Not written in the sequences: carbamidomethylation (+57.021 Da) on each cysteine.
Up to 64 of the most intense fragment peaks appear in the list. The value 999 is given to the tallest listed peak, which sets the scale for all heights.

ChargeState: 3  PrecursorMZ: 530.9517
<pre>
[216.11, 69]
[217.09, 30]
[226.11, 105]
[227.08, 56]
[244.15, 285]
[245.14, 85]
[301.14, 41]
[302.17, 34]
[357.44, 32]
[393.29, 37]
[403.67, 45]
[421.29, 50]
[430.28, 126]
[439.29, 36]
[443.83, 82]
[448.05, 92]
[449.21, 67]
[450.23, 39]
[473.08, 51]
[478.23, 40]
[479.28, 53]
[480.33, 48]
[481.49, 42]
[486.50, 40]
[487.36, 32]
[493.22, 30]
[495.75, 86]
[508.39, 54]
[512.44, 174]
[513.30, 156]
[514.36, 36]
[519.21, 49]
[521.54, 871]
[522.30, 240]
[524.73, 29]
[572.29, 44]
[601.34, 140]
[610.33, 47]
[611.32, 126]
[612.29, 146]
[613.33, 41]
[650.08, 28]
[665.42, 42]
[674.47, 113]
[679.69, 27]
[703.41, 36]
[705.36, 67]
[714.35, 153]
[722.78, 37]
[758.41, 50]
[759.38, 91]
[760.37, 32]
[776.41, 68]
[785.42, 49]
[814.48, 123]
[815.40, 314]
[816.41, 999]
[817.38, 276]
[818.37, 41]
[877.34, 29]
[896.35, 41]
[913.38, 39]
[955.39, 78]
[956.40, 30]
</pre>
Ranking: {"KNEFSVTALDELPK": 0.99}
Modified residues: none; Chemical formula: C71H115N17O24; Mass error: +2.0 ppm; Explained intensity: 22%; From protein: Solute carrier family 35 member F6 (A0A8W8I3N9); Species: Magallana gigas; Measured neutral mass: 1589.833 Da; Residues whose order the peaks leave open: K1-E3, S5-V6, D10-L12, P13-K14
Ion assignments:
<pre>
[216.11, 69] [n/a]
[217.09, 30] [n/a]
[226.11, 105] [b2-NH3 or y2-H2O]
[227.08, 56] [n/a]
[244.15, 285] [y2]
[245.14, 85] [n/a]
[301.14, 41] [n/a]
[302.17, 34] [n/a]
[357.44, 32] [n/a]
[393.29, 37] [y7^2]
[403.67, 45] [b7^2]
[421.29, 50] [n/a]
[430.28, 126] [b8-H2O^2]
[439.29, 36] [b8^2]
[443.83, 82] [y8^2]
[448.05, 92] [n/a]
[449.21, 67] [n/a]
[450.23, 39] [n/a]
[473.08, 51] [n/a]
[478.23, 40] [n/a]
[479.28, 53] [n/a]
[480.33, 48] [n/a]
[481.49, 42] [n/a]
[486.50, 40] [n/a]
[487.36, 32] [n/a]
[493.22, 30] [n/a]
[495.75, 86] [b9^2]
[508.39, 54] [n/a]
[512.44, 174] [n/a]
[513.30, 156] [n/a]
[514.36, 36] [n/a]
[519.21, 49] [b4]
[521.54, 871] [n/a]
[522.30, 240] [n/a]
[524.73, 29] [n/a]
[572.29, 44] [n/a]
[601.34, 140] [y5]
[610.33, 47] [y11^2]
[611.32, 126] [n/a]
[612.29, 146] [n/a]
[613.33, 41] [n/a]
[650.08, 28] [n/a]
[665.42, 42] [n/a]
[674.47, 113] [b12^2]
[679.69, 27] [n/a]
[703.41, 36] [n/a]
[705.36, 67] [b6]
[714.35, 153] [y6]
[722.78, 37] [n/a]
[758.41, 50] [n/a]
[759.38, 91] [n/a]
[760.37, 32] [n/a]
[776.41, 68] [n/a]
[785.42, 49] [y7]
[814.48, 123] [n/a]
[815.40, 314] [n/a]
[816.41, 999] [n/a]
[817.38, 276] [n/a]
[818.37, 41] [n/a]
[877.34, 29] [b8]
[896.35, 41] [n/a]
[913.38, 39] [n/a]
[955.39, 78] [n/a]
[956.40, 30] [n/a]
</pre>

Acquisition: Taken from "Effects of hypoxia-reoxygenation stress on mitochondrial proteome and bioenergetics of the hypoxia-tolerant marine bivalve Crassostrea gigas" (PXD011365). The biological source of the sample is Magallana gigas. The sample: material: gill mitochondria; extract: phosphoprotein-enriched mitochondrial proteins. Cleavage enzyme: trypsin. Low-resolution MS/MS; allow 0.5 m/z on fragment masses.